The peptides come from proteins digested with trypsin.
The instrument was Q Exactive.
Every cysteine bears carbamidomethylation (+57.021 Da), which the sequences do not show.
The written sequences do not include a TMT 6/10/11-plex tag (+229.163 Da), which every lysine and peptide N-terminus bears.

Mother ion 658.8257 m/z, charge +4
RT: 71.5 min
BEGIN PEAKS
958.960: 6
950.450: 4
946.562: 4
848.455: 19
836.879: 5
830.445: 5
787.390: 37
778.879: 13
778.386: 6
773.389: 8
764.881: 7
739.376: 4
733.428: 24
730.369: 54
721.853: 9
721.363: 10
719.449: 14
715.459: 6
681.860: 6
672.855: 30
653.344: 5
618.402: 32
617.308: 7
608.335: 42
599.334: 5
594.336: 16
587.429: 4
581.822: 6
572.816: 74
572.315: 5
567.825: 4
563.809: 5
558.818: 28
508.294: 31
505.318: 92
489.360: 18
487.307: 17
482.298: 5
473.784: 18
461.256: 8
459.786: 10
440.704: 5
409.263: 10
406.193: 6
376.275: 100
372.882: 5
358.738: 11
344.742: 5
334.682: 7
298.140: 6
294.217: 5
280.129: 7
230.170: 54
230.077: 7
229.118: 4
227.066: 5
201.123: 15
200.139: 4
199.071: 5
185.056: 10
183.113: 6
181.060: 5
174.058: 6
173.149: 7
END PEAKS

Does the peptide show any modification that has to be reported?
The answer is yes: phosphorylation on S5.

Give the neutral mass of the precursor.
First m/z − 1.00728, then × 4: 2631.274 Da.

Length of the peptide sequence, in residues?
Residue count: 16.

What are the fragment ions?
ion	m/z
int LD-CO	201.123
int LD	229.118
int DN	230.077
whole tag	230.170
b1²⁺	294.217
b2²⁺	358.738
y1	376.275
b3²⁺	409.263
b4²⁺	473.784
y2-H2O	487.307
y2	505.318
b5-H3PO4²⁺	508.294
b6-H3PO4²⁺	572.816
b1	587.429
b7-H3PO4²⁺	608.335
y3	618.402
b8-H3PO4²⁺	672.855
b9-H3PO4²⁺	730.369
y4	733.428
b10-H3PO4²⁺	787.390
y5-H2O	830.445
y5	848.455
b4	946.562
b13-H3PO4²⁺	958.960

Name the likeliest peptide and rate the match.
KETES[+79.9663]EAEDNLDDLEK
ID confidence: 99%
Other contenders: none found

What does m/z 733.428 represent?
Peak m/z 733.428 -> y4: the last 4 residues (DLEK), charge 1+.

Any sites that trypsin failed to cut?
Missed after K1; count 1.